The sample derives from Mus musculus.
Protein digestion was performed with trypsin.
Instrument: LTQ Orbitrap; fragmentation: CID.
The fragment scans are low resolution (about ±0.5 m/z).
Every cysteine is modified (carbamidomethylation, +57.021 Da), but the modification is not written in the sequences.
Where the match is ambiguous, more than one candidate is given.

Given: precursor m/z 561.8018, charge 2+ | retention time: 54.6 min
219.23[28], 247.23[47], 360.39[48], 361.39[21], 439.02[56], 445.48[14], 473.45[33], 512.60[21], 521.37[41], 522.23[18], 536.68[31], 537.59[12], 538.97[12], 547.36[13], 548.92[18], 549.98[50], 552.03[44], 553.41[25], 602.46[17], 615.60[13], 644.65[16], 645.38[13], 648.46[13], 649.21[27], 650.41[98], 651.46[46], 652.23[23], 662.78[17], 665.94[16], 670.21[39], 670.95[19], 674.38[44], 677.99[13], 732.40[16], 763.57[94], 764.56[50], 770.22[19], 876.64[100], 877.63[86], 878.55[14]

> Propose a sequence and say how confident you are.
VFLLECSVR
P(correct): 0.99

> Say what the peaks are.
* 219.23 = a2
* 247.23 = b2
* 360.39 = b3
* 361.39 = y3
* 439.02 = y7(2+)
* 445.48 = a4
* 473.45 = b4
* 512.60 = y8(2+)
* 521.37 = y4
* 522.23 = y4 iso1
* 602.46 = b5
* 650.41 = y5
* 651.46 = y5 iso1
* 763.57 = y6
* 764.56 = y6 iso1
* 876.64 = y7

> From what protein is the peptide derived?
Ubiquitin carboxyl-terminal hydrolase 24 (Usp24, B1AY13), residues 2221 to 2229.

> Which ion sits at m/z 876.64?
m/z 876.64 is due to y7, that is, the last 7 residues (LLECSVR), charge 1+.

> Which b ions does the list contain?
b2, b3, b4 and b5.

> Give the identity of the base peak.
That's y7 at m/z 876.64, in other words the last 7 residues (LLECSVR), charge 1+.